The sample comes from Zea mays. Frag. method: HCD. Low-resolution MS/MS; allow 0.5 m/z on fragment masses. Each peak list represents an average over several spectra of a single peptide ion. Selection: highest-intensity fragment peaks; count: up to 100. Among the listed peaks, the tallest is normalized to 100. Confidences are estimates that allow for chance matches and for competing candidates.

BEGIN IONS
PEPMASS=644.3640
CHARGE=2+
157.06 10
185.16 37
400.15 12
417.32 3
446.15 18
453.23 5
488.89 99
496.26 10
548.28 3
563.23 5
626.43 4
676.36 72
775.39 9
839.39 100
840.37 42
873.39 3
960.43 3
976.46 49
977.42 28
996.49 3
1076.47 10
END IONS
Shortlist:
  VLVHYYPLAGR (highly likely)
Chemical formula: C62H94N16O14; Theoretical neutral mass: 1286.7135 Da; Intensity explained: 88%; Bond coverage: 4 of 10; Order taken from the database: V1-V3, P7-R11
Peak labels: y6 at 676.36; y7 at 839.39; y8 at 976.46; y8++ at 488.89; b6 at 775.39; y1-H2O at 157.06; y5-NH3 at 496.26; b10-H2O++ at 548.28; a2 at 185.16; y7 iso1 at 840.37; y8 iso1 at 977.42